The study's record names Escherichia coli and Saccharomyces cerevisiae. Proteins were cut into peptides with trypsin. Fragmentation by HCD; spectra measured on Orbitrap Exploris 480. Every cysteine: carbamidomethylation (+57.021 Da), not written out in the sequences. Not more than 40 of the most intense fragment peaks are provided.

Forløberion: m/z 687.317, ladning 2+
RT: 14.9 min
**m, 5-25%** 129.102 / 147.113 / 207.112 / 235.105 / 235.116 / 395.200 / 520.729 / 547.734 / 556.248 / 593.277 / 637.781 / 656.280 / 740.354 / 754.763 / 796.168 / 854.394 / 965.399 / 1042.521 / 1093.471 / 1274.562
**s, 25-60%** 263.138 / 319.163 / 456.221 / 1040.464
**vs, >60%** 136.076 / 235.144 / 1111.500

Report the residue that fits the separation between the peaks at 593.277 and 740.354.
The gap equals 147.077 and corresponds to phenylalanine (F), which has a residue mass of 147.068.

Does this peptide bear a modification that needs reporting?
No reportable modification.

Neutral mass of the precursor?
1372.619 Da, found by subtracting 1.00728 from the m/z and multiplying the difference by 2.

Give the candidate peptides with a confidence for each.
* VYAGENFHHGDK (confidence 99%)

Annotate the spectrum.
129.102  y1-H2O
136.076  Y immonium
147.113  y1
235.144  a2
263.138  b2
319.163  y3
456.221  y4
520.729  y9++
547.734  b10-H2O++
556.248  y10++
593.277  y5
637.781  y11++
740.354  y6
854.394  y7
1040.464  y9
1093.471  y10-H2O
1111.500  y10
1274.562  y11

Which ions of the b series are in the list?
b2.

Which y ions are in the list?
y1, y3, y4, y5, y6, y7, y9, y10 and y11.

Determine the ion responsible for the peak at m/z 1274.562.
At m/z 1274.562 the ion is y11, which denotes the last 11 residues (YAGENFHHGDK), charge 1+.